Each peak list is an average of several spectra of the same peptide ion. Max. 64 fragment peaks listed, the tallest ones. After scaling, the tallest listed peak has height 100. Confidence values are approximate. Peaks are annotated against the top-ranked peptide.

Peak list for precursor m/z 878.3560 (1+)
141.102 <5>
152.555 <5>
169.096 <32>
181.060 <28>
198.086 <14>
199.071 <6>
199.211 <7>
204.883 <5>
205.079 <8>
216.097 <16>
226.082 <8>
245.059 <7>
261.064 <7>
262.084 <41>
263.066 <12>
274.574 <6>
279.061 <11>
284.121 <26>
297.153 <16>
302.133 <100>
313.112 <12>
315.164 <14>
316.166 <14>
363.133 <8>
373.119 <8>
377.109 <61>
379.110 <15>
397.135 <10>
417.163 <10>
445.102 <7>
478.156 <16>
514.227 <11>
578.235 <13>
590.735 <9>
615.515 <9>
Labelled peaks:
mz,ion
205.079,y2
284.121,y3-H2O
302.133,y3
315.164,b3
363.133,int TNM[+15.9949]
377.109,int NM[+15.9949]D
417.163,y4
478.156,int TNM[+15.9949]D
Candidate: VTNM[+15.9949]DPAD (0.99)
Modifications: oxidation on M4 | Theoretical neutral mass: 877.3487 Da | Matched intensity: 42% | Backbone bonds with an ion: 4 of 7

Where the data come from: The experiment used HCD for fragmentation.